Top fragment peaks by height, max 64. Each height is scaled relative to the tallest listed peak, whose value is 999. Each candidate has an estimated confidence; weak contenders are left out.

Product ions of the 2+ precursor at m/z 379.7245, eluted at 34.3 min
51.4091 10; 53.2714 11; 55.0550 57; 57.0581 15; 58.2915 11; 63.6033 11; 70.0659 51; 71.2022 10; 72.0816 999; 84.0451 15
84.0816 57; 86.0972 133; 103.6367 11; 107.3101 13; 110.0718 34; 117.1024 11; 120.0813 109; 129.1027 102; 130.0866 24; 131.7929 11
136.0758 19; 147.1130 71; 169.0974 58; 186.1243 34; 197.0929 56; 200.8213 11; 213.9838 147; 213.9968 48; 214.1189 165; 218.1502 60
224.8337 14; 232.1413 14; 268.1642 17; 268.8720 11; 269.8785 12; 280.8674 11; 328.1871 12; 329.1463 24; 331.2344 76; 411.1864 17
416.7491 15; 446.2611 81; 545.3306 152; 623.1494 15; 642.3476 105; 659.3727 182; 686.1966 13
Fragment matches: 147.11 -> y1 +K, 218.15 -> y2 +A, 331.23 -> y3 +L, 446.26 -> y4 +D, 545.33 -> y5 +V, 659.37 -> y6 +N, 214.12 -> b2 +VN, 129.10 -> y1-18, 130.09 -> y1-17, 642.35 -> y6-17, 197.09 -> b2-17, 411.19 -> b4-17, 186.12 -> a2, 328.19 -> internal VDL, 329.15 -> internal NVD, 72.08 -> V immonium, 84.08 -> K-17 immonium, 86.10 -> L/I immonium
Matches:
#1 VNVDLAK - 0.99
Modified residues: none
Bonds covered: 6 of 6
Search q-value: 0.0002
Protein match: Catalase (CNAG_05256, J9VJW0)
Protein positions: 479-485
Organism: Cryptococcus neoformans

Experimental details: The sample derives from Cryptococcus neoformans VNI. The digest was prepared with trypsin. Which instrument? Q Exactive HF.